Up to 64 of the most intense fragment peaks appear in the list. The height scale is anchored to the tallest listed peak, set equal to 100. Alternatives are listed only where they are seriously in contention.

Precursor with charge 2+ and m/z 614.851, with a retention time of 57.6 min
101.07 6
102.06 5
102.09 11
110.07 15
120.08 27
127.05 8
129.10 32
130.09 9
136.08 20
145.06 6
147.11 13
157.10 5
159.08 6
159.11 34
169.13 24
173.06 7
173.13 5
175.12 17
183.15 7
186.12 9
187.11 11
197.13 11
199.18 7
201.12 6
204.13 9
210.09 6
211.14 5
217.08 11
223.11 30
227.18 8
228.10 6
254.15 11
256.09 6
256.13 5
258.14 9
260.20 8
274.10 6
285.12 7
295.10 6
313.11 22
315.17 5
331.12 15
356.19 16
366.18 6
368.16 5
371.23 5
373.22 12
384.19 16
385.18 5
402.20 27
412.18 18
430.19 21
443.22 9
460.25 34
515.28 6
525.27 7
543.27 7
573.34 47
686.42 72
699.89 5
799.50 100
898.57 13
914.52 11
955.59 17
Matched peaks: y1 +R 175.12 | y3 +PT 373.22 | y4 +S 460.25 | y5 +I 573.34 | y6 +I 686.42 | y7 +I 799.50 | y8 +V 898.57 | y9 +G 955.59 | b2 +N(+0.98)G 173.06 | b3 +T 274.10 | b4 +G 331.12 | b5 +V 430.19 | b6 +I 543.27 | y3-NH3 356.19 | y4-NH3 443.22 | b3-H2O 256.09 | b4-H2O 313.11 | b5-H2O 412.18 | b6-H2O 525.27 | a2 145.06 | a5 402.20 | a6 515.28 | int(GV-CO) 129.10 | int(GV) 157.10 | int(GT) 159.08 | int(IS-CO) 173.13 | int(II-CO) 199.18 | int(IS) 201.12 | int(II) 227.18 | int(TGV) 258.14 | int(GTGV) 315.17 | int(TGVI) 371.23
Candidate sequences:
  N(+0.98)GTGVIIISPTR, probability 99%
Explained intensity: 61%
Species: Drosophila melanogaster
Residues whose order the peaks leave open: N1-G2, P10-T11

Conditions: Sampled organism(s): Drosophila melanogaster. Enzyme: trypsin. Instrument: Q Exactive (fragmentation by HCD).